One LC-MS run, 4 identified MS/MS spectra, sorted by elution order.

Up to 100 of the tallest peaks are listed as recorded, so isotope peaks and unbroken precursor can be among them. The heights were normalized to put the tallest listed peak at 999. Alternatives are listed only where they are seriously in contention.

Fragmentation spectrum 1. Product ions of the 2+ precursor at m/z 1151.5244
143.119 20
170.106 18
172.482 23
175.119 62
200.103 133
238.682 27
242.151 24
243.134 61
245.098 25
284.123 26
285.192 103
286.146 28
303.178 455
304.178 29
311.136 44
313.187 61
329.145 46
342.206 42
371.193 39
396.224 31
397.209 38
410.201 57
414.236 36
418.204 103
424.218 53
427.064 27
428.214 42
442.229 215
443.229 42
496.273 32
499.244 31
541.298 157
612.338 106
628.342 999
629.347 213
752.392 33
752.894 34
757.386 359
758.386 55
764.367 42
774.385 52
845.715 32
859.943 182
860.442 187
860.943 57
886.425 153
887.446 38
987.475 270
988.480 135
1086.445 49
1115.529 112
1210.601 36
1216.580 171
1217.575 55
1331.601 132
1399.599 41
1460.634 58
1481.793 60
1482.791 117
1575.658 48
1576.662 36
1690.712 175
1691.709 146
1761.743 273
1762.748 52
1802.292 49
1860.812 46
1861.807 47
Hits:
1. AGALEVADDEDTQTEEPLDQR | almost certain
Mods: none
Calculated mass: 2301.0244 Da
From protein: Doublecortin domain-containing protein 2B (DCDC2B, A2VCK2)
Measured neutral mass: 2301.034 Da
Fragment ions: 175.119 y1, 200.103 b3, 242.151 internal GAL, 243.134 internal LE, 285.192 a4, 303.178 y2, 304.178 y2 iso1, 313.187 b4, 371.193 internal GALE, 414.236 a5, 418.204 y3, 424.218 b5-H2O, 442.229 b5, 443.229 b5 iso1, 541.298 b6, 612.338 b7, 628.342 y5, 629.347 y5 iso1, 757.386 y6, 758.386 y6 iso1, 886.425 y7, 987.475 y8, 988.480 y8 iso1, 1086.445 b11, 1115.529 y9, 1216.580 y10, 1217.575 y10 iso1, 1331.601 y11, 1399.599 b14-NH3, 1460.634 y12, 1575.658 y13, 1576.662 y13 iso1, 1690.712 y14, 1691.709 y14 iso1, 1761.743 y15, 1762.748 y15 iso1, 1860.812 y16, 1861.807 y16 iso1

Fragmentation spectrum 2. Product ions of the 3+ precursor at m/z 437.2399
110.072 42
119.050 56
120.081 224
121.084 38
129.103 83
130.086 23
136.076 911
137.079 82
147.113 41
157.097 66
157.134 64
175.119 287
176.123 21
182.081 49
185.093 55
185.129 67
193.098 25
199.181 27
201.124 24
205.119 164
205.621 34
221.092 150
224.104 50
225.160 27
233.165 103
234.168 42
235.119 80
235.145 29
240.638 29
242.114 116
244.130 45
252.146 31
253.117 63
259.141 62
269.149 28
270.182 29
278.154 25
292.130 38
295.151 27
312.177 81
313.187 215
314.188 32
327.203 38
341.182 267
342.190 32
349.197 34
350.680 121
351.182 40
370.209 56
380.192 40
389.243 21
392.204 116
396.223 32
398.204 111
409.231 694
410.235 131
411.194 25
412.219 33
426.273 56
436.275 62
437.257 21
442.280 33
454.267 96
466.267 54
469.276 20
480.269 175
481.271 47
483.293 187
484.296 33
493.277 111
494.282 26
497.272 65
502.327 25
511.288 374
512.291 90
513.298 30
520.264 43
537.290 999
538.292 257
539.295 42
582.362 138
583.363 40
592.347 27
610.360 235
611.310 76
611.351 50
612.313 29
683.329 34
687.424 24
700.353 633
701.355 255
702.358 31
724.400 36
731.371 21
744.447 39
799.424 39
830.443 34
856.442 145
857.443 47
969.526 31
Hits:
1. PSGVIGVYGAPHR | almost certain
Mods: none
Calculated mass: 1308.6939 Da
From protein: Doublecortin domain-containing protein 2B (DCDC2B, A2VCK2)
Measured neutral mass: 1308.698 Da
Fragment ions: 110.072 imm H, 136.076 imm Y, 137.079 imm Y iso1, 157.097 a2, 175.119 y1, 176.123 y1 iso1, 185.093 b2, 193.098 internal YG-CO, 205.119 y3(2+), 205.621 y3(2+) iso1, 221.092 internal YG, 224.104 b3-H2O, 235.119 internal PH, 240.638 y4(2+), 242.114 b3, 244.130 internal SGV, 269.149 y5(2+), 270.182 internal GVI, 292.130 internal YGA, 295.151 y2-NH3, 312.177 y2, 313.187 a4, 314.188 a4 iso1, 327.203 internal GVIG, 341.182 b4, 350.680 y6(2+), 351.182 y6(2+) iso1, 392.204 y3-NH3, 409.231 y3, 410.235 y3 iso1, 426.273 a5, 454.267 b5, 480.269 y4, 481.271 y4 iso1, 483.293 a6, 484.296 a6 iso1, 493.277 b6-H2O, 494.282 b6-H2O iso1, 511.288 b6, 512.291 b6 iso1, 513.298 b6 iso2, 520.264 y5-NH3, 537.290 y5, 538.292 y5 iso1, 539.295 y5 iso2, 582.362 a7, 583.363 a7 iso1, 592.347 b7-H2O, 610.360 b7, 683.329 y6-NH3, 700.353 y6, 701.355 y6 iso1, 702.358 y6 iso2, 799.424 y7, 830.443 b9, 856.442 y8, 857.443 y8 iso1, 969.526 y9

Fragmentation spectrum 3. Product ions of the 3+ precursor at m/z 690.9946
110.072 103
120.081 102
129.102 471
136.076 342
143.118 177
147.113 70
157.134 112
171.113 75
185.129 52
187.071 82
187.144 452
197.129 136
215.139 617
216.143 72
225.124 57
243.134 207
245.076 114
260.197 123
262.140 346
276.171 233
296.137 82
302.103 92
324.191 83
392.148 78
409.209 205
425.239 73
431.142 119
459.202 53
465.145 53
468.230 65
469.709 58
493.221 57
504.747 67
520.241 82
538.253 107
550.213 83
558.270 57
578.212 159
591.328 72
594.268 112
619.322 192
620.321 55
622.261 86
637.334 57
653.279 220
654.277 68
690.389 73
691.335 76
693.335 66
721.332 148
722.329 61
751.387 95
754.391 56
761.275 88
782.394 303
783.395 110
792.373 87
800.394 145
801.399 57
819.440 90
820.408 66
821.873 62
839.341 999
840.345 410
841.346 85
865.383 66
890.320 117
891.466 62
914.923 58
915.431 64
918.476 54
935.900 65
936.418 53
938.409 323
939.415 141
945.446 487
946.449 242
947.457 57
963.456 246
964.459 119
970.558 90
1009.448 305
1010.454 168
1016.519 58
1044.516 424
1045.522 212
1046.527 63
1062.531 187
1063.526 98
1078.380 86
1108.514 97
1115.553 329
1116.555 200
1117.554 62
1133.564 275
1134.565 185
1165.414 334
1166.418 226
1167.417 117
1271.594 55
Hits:
1. ELVTGHYYVAVGEDEFKD | almost certain
Mods: none
Calculated mass: 2069.9582 Da
From protein: Doublecortin domain-containing protein 2B (DCDC2B, A2VCK2)
Measured neutral mass: 2069.962 Da
Fragment ions: 110.072 imm H, 120.081 imm F, 136.076 imm Y, 143.118 internal VA-CO, 171.113 internal VA, 187.071 internal GE, 215.139 a2, 216.143 a2 iso1, 225.124 b2-H2O, 243.134 b2, 245.076 internal ED, 262.140 y2, 276.171 internal FK, 296.137 internal TGH, 324.191 b3-H2O, 392.148 internal DEF, 409.209 y3, 425.239 b4-H2O, 431.142 internal GEDE, 459.202 internal TGHY, 469.709 y8(2+), 520.241 y4-H2O, 538.253 y4, 619.322 b6-H2O, 620.321 b6-H2O iso1, 637.334 b6, 653.279 y5, 654.277 y5 iso1, 800.394 b7, 801.399 b7 iso1, 839.341 y7, 840.345 y7 iso1, 841.346 y7 iso2, 865.383 y15(2+), 914.923 y16(2+), 915.431 y16(2+) iso1, 938.409 y8, 939.415 y8 iso1, 945.446 b8-H2O, 946.449 b8-H2O iso1, 947.457 b8-H2O iso2, 963.456 b8, 964.459 b8 iso1, 1009.448 y9, 1010.454 y9 iso1, 1044.516 b9-H2O, 1045.522 b9-H2O iso1, 1046.527 b9-H2O iso2, 1062.531 b9, 1063.526 b9 iso1, 1108.514 y10, 1115.553 b10-H2O, 1116.555 b10-H2O iso1, 1117.554 b10-H2O iso2, 1133.564 b10, 1134.565 b10 iso1

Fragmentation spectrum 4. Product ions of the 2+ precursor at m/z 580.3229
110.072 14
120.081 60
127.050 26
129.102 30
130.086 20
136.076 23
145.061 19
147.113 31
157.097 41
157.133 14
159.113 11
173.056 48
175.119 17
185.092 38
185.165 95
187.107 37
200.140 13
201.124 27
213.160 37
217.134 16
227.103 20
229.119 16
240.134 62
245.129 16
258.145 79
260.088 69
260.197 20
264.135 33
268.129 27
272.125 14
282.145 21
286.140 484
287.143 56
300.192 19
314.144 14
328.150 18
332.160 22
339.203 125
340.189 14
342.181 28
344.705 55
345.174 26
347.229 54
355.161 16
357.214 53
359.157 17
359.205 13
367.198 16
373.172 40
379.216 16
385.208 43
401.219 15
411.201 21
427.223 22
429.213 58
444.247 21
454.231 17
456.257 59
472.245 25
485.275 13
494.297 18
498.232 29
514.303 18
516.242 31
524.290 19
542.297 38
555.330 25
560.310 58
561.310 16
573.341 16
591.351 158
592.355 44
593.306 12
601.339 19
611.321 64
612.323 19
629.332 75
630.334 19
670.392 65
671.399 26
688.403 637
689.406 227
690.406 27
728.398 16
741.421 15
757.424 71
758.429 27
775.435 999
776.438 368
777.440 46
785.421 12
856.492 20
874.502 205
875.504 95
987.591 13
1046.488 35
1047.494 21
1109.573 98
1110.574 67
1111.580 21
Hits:
1. GDLVSPPFSLK | almost certain
Mods: none
Calculated mass: 1158.6285 Da
From protein: Doublecortin domain-containing protein 2B (DCDC2B, A2VCK2)
Measured neutral mass: 1158.631 Da
Fragment ions: 120.081 imm F, 129.102 y1-H2O, 130.086 y1-NH3, 145.061 a2, 147.113 y1, 157.097 internal SP-CO, 159.113 internal VS-CO, 173.056 b2, 185.092 internal SP, 185.165 internal LV-CO, 187.107 internal VS, 201.124 internal SL, 213.160 internal LV, 217.134 internal PF-CO, 229.119 internal DL, 245.129 internal PF, 258.145 a3, 260.197 y2, 264.135 internal SPP-H2O, 268.129 b3-H2O, 282.145 internal SPP, 286.140 b3, 287.143 b3 iso1, 300.192 internal LVS, 332.160 internal PFS, 342.181 internal PPF, 344.705 y6(2+), 347.229 y3, 357.214 a4, 367.198 b4-H2O, 379.216 y7-H2O(2+), 385.208 b4, 429.213 internal SPPF, 444.247 a5, 454.231 b5-H2O, 472.245 b5, 494.297 y4, 542.297 internal PPFSL, 573.341 y5-H2O, 591.351 y5, 592.355 y5 iso1, 670.392 y6-H2O, 671.399 y6-H2O iso1, 688.403 y6, 689.406 y6 iso1, 690.406 y6 iso2, 757.424 y7-H2O, 758.429 y7-H2O iso1, 775.435 y7, 776.438 y7 iso1, 777.440 y7 iso2, 856.492 y8-H2O, 874.502 y8, 875.504 y8 iso1, 987.591 y9

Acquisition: The analysed material came from Homo sapiens. Peptides were fragmented with HCD.